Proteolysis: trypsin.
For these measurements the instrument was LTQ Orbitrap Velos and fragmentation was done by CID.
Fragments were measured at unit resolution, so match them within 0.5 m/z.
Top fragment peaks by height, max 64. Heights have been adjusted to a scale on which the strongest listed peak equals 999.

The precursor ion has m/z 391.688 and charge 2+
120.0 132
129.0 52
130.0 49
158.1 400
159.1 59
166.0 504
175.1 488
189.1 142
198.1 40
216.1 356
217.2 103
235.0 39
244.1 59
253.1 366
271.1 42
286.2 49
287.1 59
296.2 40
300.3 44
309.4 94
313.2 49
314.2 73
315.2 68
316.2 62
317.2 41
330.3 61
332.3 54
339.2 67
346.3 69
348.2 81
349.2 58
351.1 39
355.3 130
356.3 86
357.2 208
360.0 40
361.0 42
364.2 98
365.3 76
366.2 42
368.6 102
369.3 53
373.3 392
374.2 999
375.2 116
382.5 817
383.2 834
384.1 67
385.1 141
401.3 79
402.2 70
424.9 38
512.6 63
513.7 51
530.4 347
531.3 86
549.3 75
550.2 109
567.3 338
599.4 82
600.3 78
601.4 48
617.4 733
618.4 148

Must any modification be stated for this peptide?
No.

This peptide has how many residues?
Residue count: 7.

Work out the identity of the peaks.
y1 +F = 166.0, y2 +S = 253.1, y5 +GQE = 567.3, y6 2+ +K = 348.2, b2 +SK = 216.1, b4 +GQ = 401.3, b5 +E = 530.4, b6 +S = 617.4, b6 2+ = 309.4, y3-H2O = 364.2, y5-H2O = 549.3, y5-NH3 = 550.2, b2-H2O = 198.1, b6-H2O = 599.4, imm(F) = 120.0, b5 isotope = 531.3, b6 isotope = 618.4

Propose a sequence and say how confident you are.
* SKGQESF (0.98)

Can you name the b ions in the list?
b2, b4, b5 and b6.